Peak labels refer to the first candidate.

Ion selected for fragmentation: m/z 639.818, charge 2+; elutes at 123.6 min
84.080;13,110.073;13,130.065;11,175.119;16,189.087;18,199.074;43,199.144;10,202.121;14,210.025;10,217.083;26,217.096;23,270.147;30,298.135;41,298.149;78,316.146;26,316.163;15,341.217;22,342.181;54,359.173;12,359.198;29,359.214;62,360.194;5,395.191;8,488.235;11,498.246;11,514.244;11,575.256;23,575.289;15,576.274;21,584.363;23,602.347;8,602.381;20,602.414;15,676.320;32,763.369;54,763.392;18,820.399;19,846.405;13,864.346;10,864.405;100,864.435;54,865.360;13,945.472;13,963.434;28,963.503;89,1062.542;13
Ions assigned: 175.119 y1 | 359.198 y3 | 488.235 y4 | 575.289 y5 | 676.320 y6 | 763.369 y7 | 864.405 y8 | 963.503 y9 | 1062.542 y10 | 217.083 b2 | 316.146 b3 | 342.181 y3-NH3 | 846.405 y8-H2O | 945.472 y9-H2O | 199.074 b2-H2O | 298.135 b3-H2O | 498.246 b5-H2O | 189.087 a2 | 199.144 internal VV
Call: DTVVTSTSEPSR
Certainty: 0.99
Modifications: none | Elemental formula: C51H87N15O23 | Theoretical neutral mass: 1277.6099 Da | Intensity explained: 52% | Residues the ladder does not order: D1-T2, P10-S11

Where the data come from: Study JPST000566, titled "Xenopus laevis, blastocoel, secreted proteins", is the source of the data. The sample comes from Xenopus laevis. The protein sample was treated with trypsin for digestion.